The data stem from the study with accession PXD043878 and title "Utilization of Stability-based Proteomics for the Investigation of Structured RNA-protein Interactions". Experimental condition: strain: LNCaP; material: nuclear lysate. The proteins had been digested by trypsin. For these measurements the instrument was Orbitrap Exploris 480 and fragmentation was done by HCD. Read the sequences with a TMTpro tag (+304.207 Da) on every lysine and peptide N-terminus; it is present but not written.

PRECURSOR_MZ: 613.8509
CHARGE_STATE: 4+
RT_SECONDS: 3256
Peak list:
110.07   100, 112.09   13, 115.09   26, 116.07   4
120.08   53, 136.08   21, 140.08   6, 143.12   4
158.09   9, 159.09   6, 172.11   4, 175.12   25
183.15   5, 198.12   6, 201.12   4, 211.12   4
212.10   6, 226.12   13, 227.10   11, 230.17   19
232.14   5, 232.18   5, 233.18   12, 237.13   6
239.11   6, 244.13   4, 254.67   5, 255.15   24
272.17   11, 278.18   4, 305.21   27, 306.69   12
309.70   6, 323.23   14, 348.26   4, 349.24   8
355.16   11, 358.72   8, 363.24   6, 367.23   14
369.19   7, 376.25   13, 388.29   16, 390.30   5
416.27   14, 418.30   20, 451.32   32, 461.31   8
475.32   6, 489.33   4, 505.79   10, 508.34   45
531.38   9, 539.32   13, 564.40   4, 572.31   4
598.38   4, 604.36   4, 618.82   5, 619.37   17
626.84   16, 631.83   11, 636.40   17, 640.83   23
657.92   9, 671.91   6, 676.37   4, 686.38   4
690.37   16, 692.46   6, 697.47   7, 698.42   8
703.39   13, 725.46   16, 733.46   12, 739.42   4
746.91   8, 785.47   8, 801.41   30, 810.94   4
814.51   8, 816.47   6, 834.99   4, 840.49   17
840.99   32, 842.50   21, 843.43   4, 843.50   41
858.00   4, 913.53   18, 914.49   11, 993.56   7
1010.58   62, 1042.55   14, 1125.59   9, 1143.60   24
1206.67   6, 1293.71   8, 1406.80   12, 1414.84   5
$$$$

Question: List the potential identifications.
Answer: {"AYFDLQTHVIQVPQGK": "99%"}

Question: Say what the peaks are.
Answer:
* 110.07 = imm. H
* 120.08 = imm. F
* 136.08 = imm. Y
* 254.67 = y2++
* 305.21 = cleaved tag
* 348.26 = a1+
* 358.72 = y4-NH3++
* 367.23 = y4++
* 376.25 = b1+
* 451.32 = y1+
* 508.34 = y2+
* 539.32 = b2+
* 619.37 = y3-NH3+
* 631.83 = b8-H2O++
* 636.40 = y3+
* 640.83 = b8++
* 686.38 = b3+
* 690.37 = b9++
* 733.46 = y4+
* 746.91 = b10++
* 801.41 = b4+
* 810.94 = b11++
* 914.49 = b5+
* 1042.55 = b6+
* 1125.59 = b7-H2O+
* 1143.60 = b7+

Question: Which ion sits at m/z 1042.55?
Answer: The m/z 1042.55 peak is b6+, meaning the first 6 residues (AYFDLQ), charge 1+.

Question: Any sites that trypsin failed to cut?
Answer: Missed sites: 0.

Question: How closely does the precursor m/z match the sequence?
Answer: theoretical_mz=613.8516; error=-1.1 ppm.

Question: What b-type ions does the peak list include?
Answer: b1, b2, b3, b4, b5, b6, b7, b8, b9, b10 and b11.